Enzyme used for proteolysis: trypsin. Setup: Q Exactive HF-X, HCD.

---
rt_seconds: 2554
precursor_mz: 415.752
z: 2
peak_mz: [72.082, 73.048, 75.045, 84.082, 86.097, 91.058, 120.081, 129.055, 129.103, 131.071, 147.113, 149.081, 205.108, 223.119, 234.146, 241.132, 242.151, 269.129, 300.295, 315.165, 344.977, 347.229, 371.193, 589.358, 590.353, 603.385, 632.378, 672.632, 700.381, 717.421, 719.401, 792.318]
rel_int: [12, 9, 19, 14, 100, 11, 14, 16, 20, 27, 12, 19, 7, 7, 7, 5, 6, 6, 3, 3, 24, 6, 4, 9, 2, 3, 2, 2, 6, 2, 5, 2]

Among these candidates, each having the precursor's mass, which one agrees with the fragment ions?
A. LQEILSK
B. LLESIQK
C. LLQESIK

A, which is LQEILSK.

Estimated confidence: high
Competing matches: LQEIISK: very low
Matched peaks, assuming the first:
| m/z | ion |
|---|---|
| 84.08 | imm. K-NH3 |
| 86.10 | imm. L/I |
| 129.10 | y1-H2O |
| 147.11 | y1 |
| 234.15 | y2 |
| 242.15 | b2 |
| 347.23 | y3 |
| 371.19 | b3 |
| 589.36 | y5 |
| 717.42 | y6 |